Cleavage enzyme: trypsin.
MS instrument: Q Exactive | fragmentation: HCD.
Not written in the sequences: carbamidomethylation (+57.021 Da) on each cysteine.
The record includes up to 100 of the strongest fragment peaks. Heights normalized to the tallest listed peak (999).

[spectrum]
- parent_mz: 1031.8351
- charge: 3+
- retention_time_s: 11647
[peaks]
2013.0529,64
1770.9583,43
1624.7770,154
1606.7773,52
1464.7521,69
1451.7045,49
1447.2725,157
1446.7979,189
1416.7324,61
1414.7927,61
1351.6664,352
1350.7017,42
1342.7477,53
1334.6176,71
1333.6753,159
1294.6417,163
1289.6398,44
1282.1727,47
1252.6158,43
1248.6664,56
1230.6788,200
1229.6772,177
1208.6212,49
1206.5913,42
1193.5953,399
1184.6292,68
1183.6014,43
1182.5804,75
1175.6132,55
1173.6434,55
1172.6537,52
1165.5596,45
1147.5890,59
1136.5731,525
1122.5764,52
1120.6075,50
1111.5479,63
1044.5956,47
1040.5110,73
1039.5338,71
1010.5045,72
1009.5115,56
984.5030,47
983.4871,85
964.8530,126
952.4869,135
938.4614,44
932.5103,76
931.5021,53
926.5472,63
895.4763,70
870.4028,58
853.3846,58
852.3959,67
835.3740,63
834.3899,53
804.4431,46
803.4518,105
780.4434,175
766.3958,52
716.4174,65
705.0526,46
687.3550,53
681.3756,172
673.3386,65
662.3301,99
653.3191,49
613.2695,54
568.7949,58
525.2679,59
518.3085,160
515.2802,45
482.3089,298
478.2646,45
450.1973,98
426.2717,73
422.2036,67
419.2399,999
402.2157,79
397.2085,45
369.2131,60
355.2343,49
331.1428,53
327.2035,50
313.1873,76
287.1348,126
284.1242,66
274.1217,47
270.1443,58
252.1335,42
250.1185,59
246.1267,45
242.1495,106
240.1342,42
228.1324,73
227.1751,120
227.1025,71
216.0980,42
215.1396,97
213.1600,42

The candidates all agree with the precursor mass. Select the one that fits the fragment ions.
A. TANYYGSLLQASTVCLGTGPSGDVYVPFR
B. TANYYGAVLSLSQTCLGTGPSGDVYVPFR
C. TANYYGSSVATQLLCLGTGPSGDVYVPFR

Option A. Tally of matched b and y ions: 21 for A, 18 for B and 18 for C.

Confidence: 0.99
Ion assignments: GTG internal (216.0980), LL internal (227.1751), LQ internal (242.1495), CL-28 internal (246.1267), CL internal (274.1217), b3 (287.1348), LQA internal (313.1873), CLG internal (331.1428), LLQ internal (355.2343), y3-17 (402.2157), y3 (419.2399), a4 (422.2036), LLQA internal (426.2717), b4 (450.1973), y4 (518.3085), y10^2 (568.7949), b5 (613.2695), y5 (681.3756), y6 (780.4434), b8-18 (852.3959), b8-17 (853.3846), b8 (870.4028), y7 (895.4763), y8 (952.4869), b9 (983.4871), y9 (1039.5338), b10 (1111.5479), y10 (1136.5731), b11-17 (1165.5596), b11 (1182.5804), y11 (1193.5953), y12 (1294.6417), y13-18 (1333.6753), y13 (1351.6664), b14-18 (1451.7045), y14 (1464.7521), y15-18 (1606.7773), y15 (1624.7770)